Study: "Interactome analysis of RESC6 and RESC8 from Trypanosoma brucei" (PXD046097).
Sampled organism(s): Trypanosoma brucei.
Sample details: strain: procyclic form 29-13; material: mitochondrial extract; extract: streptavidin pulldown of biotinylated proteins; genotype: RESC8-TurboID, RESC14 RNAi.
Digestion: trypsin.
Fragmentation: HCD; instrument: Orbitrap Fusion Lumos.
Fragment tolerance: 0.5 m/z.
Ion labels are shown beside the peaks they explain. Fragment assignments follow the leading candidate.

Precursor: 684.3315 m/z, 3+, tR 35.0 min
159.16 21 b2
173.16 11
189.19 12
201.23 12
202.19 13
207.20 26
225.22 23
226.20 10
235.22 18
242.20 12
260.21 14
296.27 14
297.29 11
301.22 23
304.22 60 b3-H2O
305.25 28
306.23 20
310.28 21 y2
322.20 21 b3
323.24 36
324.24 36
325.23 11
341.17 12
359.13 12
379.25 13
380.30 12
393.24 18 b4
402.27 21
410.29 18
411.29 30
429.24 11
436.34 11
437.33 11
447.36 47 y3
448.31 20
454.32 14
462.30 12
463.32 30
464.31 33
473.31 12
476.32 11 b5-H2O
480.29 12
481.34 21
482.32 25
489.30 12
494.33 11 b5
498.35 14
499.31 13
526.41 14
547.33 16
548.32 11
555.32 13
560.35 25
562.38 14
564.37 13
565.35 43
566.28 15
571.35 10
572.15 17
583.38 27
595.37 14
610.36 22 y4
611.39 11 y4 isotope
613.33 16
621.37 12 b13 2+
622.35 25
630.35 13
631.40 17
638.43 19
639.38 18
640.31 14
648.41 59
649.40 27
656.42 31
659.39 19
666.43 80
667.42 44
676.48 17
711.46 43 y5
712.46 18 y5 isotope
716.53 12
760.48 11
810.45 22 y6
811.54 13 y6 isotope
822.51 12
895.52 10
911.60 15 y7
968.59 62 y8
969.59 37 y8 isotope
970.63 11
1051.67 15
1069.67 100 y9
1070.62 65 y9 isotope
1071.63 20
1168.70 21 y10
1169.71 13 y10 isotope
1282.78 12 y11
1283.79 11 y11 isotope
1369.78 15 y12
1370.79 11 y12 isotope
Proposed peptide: GTYATSTSNVTGTVTYHYK [99%]
Modified residues: none; Error: +4.1 ppm; Share of listed intensity explained: 33%; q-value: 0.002; Source protein: Voltage-dependent anion-selective channel (25N14.5, Q586M2); Observed mass: 2049.973 Da; Residues the ladder does not order: G1-T2, S6-T7, Y18-K19